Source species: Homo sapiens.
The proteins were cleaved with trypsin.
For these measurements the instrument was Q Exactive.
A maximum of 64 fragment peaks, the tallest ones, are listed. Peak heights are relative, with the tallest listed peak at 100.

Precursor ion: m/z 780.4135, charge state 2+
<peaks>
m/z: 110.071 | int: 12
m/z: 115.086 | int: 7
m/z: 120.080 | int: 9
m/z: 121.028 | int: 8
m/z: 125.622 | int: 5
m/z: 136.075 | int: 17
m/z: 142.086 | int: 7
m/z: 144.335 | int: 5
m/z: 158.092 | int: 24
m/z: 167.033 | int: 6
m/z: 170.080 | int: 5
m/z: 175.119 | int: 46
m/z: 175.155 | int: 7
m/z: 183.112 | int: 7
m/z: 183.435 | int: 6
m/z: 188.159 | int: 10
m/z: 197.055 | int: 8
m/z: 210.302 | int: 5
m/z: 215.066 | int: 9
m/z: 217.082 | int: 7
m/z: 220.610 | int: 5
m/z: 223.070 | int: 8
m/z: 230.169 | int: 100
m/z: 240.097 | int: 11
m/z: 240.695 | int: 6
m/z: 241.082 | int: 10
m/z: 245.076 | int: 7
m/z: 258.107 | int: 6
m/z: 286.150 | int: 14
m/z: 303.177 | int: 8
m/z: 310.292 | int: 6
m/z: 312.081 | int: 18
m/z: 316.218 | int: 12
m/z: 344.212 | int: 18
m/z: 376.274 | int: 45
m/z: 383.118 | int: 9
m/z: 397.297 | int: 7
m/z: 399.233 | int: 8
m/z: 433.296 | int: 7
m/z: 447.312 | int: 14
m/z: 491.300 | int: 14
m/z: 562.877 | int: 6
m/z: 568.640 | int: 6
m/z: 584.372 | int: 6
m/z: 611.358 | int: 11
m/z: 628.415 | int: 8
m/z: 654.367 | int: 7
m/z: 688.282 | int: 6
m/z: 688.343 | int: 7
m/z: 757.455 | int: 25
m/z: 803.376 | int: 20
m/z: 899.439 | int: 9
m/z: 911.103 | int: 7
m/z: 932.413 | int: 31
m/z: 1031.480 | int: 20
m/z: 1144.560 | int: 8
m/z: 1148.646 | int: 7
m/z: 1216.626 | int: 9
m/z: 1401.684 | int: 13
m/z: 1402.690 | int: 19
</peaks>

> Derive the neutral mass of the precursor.
1558.812 Da, found by subtracting 1.00728 from the m/z and multiplying the difference by 2.

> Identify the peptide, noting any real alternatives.
(+229.16)-NASGEDEVLLGAR, probability 0.99

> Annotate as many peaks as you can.
230.169 -> whole tag; 175.119 -> y1; 932.413 -> b7; 757.455 -> y7; 158.092 -> y1-NH3; 1031.480 -> b8; 803.376 -> b6; 344.212 -> b1; 286.150 -> y3-NH3; 316.218 -> a1; 1216.626 -> y12; 1144.560 -> b9; 628.415 -> y6; 399.233 -> y4-NH3; 303.177 -> y3; 688.343 -> b5

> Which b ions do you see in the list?
b1, b5, b6, b7, b8 and b9.

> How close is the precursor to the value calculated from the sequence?
The calculated m/z is 780.4150, so the error is -1.9 ppm.

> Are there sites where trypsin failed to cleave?
No missed cleavages.

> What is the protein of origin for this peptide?
ATP-binding cassette sub-family C member 3 (ABCC3, O15438), residues 279 to 291.